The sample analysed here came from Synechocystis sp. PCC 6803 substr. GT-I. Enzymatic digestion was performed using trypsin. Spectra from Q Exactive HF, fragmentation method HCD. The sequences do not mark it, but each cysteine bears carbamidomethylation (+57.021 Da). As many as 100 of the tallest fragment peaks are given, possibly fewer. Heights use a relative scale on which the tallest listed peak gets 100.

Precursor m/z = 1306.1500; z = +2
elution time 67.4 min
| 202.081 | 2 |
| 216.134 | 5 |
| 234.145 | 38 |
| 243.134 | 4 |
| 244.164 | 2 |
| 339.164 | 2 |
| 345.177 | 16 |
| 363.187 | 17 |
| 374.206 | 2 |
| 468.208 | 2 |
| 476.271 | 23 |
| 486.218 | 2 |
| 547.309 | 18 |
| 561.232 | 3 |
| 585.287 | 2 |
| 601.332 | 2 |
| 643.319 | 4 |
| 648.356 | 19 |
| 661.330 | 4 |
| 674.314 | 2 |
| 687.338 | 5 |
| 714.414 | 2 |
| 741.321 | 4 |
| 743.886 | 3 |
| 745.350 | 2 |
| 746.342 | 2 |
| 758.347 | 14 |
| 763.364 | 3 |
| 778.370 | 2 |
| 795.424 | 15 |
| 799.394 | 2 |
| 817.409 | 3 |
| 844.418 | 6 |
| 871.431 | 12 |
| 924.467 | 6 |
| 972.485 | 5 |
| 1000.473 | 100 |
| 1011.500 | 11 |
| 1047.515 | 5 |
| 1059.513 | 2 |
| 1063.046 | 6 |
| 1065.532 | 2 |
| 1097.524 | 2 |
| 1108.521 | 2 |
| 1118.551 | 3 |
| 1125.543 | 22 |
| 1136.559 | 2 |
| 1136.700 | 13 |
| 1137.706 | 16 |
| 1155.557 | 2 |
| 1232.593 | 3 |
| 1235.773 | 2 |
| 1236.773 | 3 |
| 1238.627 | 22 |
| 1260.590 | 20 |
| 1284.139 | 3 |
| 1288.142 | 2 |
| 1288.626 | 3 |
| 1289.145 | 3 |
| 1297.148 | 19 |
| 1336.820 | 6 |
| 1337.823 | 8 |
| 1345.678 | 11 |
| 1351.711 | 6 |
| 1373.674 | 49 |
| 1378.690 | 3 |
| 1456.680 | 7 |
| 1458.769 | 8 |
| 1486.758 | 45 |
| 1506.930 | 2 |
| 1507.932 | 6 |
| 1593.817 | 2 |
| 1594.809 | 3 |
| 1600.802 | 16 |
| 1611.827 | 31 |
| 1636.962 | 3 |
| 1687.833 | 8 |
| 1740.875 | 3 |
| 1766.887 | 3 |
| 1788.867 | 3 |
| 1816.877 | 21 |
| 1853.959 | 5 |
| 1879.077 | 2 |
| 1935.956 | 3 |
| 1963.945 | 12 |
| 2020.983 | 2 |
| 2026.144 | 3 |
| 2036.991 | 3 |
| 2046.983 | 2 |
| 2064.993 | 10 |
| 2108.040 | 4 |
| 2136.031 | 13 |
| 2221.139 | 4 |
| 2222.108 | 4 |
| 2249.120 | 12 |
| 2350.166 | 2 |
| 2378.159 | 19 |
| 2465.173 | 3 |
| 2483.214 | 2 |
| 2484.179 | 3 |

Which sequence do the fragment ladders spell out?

Precursor record: m/z 1306.1500 | charge 2+ | neutral mass 2610.285 Da.

From a start of water plus a proton (19.018), the y ions read from the C-terminal end:
y2 234.145: +215.127 = perhaps K + S (order unknown)
y3 363.187: +129.042 = E
y4 476.271: +113.084 = L/I
y5 547.309: +71.038 = A
y6 648.356: +101.047 = T
y7 795.424: +147.068 = F
y8 924.467: +129.043 = E
y9 1011.500: +87.033 = S
y10 1125.543: +114.043 = N
y11 1238.627: +113.084 = L/I
y12 1351.711: +113.084 = L/I
y14 1611.827: +260.116 = perhaps L/I + M(+15.99), or P + Y (order unknown)
y15 1740.875: +129.048 = E
y16 1853.959: +113.084 = L/I
The whole peptide (MH+) lies 757.33 above the last y ion, matching residues not identified by this step

The b ladder begins at 1.007 (a proton) and is read from the N-terminus:
b 643.319: +642.312 = residues not identified by this step
b 758.347: +115.028 = D
b 871.431: +113.084 = L/I
b 1000.473: +129.042 = E
b 1097.524: +97.051 = P
b 1260.590: +163.066 = Y
b 1373.674: +113.084 = L/I
b 1486.758: +113.084 = L/I
b 1600.802: +114.044 = N
b 1687.833: +87.031 = S
b 1816.877: +129.044 = E
b 1963.945: +147.068 = F
b 2064.993: +101.048 = T
b 2136.031: +71.038 = A
b 2249.120: +113.089 = L/I
b 2378.159: +129.039 = E
b 2465.173: +87.014 = S
Last b ion to whole peptide (MH+, less water): 128.11 = K

What the steps support is [gap 642.312]DLEPYLLNSEFTALESK; they leave the rest open. Read L as L or I.

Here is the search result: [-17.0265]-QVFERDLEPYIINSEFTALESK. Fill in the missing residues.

[-17.0265]-QVFER accounts for the 642.312 gap (calc. 642.313).
Peptide mass: 2610.285 Da (calculated).

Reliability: high, 99%
Assignments: 1000.47 [b8] | 1373.67 [b11] | 1486.76 [b12] | 234.15 [y2] | 1611.83 [y14] | 476.27 [y4] | 1125.54 [y10] | 1238.63 [y11] | 1816.88 [b15] | 1260.59 [b10] | 2378.16 [b20] | 648.36 [y6] | 1297.15 [parent-H2O++] | 547.31 [y5] | 363.19 [y3] | 345.18 [y3-H2O] | 1600.80 [b13] | 795.42 [y7] | 758.35 [b6] | 2136.03 [b18] | 871.43 [b7] | 2249.12 [b19] | 1963.95 [b16] | 1011.50 [y9] | 1345.68 [a11] | 2064.99 [b17] | 1458.77 [a12] | 1687.83 [b14] | 924.47 [y8] | 1351.71 [y12] | 1063.05 [y18++] | 844.42 [b14++] | 687.34 [b11++] | 216.13 [y2-H2O] | 972.49 [a8] | 1853.96 [y16] | 741.32 [b6-NH3] | 243.13 [LE internal] | 643.32 [b5] | 2108.04 [y18-NH3] | 1232.59 [a10] | 1118.55 [y19-H2O++] | 1740.88 [y15] | 1594.81 [y14-NH3] | 1935.96 [a16] | 2465.17 [b21] | 2036.99 [a17] | 743.89 [b12++] | 2350.17 [a20] | 1097.52 [b9] | 1593.82 [y14-H2O] | 2046.98 [b17-H2O] | 202.08 [NS internal] | 2483.21 [y21-NH3] | 601.33 [PYIIN internal] | 374.21 [PYI internal] | 1108.52 [y10-NH3] | 1059.51 [b18-H2O++]